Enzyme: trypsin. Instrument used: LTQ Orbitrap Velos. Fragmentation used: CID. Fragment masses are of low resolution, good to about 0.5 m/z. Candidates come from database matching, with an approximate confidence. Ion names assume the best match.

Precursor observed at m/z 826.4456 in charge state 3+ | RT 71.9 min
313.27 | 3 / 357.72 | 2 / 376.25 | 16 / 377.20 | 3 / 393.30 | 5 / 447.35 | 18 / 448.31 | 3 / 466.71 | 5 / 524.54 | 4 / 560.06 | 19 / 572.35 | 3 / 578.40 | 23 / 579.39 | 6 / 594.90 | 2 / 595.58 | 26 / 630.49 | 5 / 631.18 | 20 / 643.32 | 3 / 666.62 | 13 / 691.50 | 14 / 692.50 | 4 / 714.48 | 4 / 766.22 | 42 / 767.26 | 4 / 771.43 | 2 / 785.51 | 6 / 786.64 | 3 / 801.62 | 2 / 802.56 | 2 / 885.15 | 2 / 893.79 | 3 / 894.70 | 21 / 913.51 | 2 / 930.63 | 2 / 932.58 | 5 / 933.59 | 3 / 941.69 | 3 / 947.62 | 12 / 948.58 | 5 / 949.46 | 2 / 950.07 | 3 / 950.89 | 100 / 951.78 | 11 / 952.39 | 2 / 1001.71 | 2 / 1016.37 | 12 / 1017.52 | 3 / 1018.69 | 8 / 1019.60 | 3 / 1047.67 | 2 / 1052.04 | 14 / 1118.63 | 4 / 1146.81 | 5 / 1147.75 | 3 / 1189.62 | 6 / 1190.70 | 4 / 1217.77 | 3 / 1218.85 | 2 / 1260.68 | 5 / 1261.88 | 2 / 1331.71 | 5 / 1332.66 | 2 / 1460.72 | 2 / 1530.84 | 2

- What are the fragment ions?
  950.89 (b18++), 766.22 (b15++), 595.58 (b11++), 578.40 (y3), 631.18 (b12++), 560.06 (b10++), 447.35 (y2), 376.25 (y1), 691.50 (y4), 666.62 (b13++), 1016.37 (b19++), 947.62 (y6), 1018.69 (y7), 785.51 (b7), 579.39 (y3 isotope), 1189.62 (b11), 932.58 (b8), 1260.68 (b12), 1331.71 (b13), 948.58 (y6 isotope), 1146.81 (y8), 692.50 (y4 isotope), 1190.70 (b11 isotope), 1118.63 (b10), 714.48 (b6), 448.31 (y2 isotope), 941.69 (b18-H2O++), 377.20 (y1 isotope), 643.32 (b5), 786.64 (b7 isotope), 1147.75 (y8 isotope), 933.59 (b8 isotope), 572.35 (b4), 1217.77 (y9), 1332.66 (b13 isotope), 801.62 (y5-H2O), 930.63 (y6-NH3), 885.15 (b17-H2O++), 1047.67 (b9), 1530.84 (b15), 1218.85 (y9 isotope)

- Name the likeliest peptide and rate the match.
  [TMT6plex]-AAAEAAAFDAAAAQAQQLMAK[TMT6plex]
How sure: 99%

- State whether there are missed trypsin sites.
  No, none.

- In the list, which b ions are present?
  b4, b5, b6, b7, b8, b9, b10, b11, b12, b13, b15, b18 and b19.

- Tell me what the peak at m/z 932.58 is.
  m/z 932.58 is assigned as b8, that is, the first 8 residues (AAAEAAAF), charge 1+.